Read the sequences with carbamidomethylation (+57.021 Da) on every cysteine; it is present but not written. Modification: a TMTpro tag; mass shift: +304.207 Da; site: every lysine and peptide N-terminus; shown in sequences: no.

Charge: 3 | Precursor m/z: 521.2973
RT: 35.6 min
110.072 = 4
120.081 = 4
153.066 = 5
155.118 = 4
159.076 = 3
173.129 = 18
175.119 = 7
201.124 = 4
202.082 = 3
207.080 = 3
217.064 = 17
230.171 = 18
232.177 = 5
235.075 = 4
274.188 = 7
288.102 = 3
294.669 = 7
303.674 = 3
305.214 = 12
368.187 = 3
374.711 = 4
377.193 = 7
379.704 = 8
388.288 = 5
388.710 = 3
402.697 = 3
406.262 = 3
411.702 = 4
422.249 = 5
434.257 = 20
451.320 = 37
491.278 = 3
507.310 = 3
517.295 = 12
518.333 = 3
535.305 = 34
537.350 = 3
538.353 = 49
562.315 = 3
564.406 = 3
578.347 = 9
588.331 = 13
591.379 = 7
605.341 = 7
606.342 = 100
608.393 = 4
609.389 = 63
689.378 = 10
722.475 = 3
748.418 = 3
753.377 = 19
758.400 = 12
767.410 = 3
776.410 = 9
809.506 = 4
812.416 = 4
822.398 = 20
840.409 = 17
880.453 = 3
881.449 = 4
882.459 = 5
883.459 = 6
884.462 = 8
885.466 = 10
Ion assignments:
  451.320 y1
  538.353 y2
  609.389 y3
  722.475 y4
  809.506 y5
  434.257 b1
  535.305 b2
  606.342 b3
  753.377 b4
  840.409 b5
  591.379 y3-H2O
  517.295 b2-H2O
  588.331 b3-H2O
  689.378 b4-CH4SO
  776.410 b5-CH4SO
  822.398 b5-H2O
  406.262 a1
  507.310 a2
  578.347 a3
  812.416 a5
  159.076 AS internal
  173.129 SI-CO internal
  201.124 SI internal
  207.080 M(ox)S-CO internal
  217.064 M(ox)S-H2O internal
  235.075 M(ox)S internal
  305.214 cleaved tag
Ranking:
1. ETAM(ox)SIASK, probability 99%
Elemental formula: C54[13C]14H118N12[15N]4O22S
Precursor mass error: +1.4 ppm
Intensity explained: 73%
Bonds covered: 8 of 8
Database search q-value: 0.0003
Order not shown by the fragments: none

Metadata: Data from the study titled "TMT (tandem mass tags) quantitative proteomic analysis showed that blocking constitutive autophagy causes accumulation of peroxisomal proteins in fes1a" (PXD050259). The sample derives from Arabidopsis thaliana. enzyme=trypsin. Measured on Q Exactive HF (HCD).